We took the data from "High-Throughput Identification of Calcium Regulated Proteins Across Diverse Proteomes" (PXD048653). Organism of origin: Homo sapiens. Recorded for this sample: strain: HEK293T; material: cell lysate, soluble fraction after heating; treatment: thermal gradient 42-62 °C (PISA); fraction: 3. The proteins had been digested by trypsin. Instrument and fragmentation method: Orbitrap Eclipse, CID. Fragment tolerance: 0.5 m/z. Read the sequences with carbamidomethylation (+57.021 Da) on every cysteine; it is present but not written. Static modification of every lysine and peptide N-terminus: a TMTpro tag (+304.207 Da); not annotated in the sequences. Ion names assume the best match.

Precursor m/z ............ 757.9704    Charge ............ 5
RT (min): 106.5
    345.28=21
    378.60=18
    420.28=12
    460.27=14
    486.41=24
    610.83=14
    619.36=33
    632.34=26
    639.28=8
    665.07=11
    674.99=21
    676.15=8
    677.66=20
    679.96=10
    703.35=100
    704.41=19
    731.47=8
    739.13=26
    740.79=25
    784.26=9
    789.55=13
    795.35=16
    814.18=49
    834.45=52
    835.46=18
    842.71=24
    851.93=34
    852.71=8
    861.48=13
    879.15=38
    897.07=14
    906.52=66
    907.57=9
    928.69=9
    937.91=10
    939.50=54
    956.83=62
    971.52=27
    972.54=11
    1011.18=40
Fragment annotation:
  345.28 y(3) +GLR
  460.27 y(4) +D
  632.34 y(6) +TA
  703.35 y(7) +A
  834.45 y(8) +M
  971.52 y(9) +H
  486.41 y(9)++
  677.66 y(18)+++
  956.83 y(25)+++
  1011.18 y(26)+++ +Y
  420.28 b(1) +D
  619.36 b(3) +AQ
  674.99 b(9)++
  879.15 b(12)++ +HRD
  928.69 b(13)++ +V
  795.35 b(17)+++
  851.93 b(19)+++ +GL
  906.52 b(20)+++ +Y
  939.50 b(21)+++ +V
  704.41 y(7) iso1
  835.46 y(8) iso1
  972.54 y(9) iso1
Sequence: DAQHYGGWEHRDVHNIYGLYVHMATADGLR [99%]
Modifications: only the fixed ones
Elemental formula: C162[13C]7H246N48[15N]2O48S
Error: -2.3 ppm
Matched intensity: 72%
Backbone bonds with an ion: 16 of 29
Observed mass: 3784.816 Da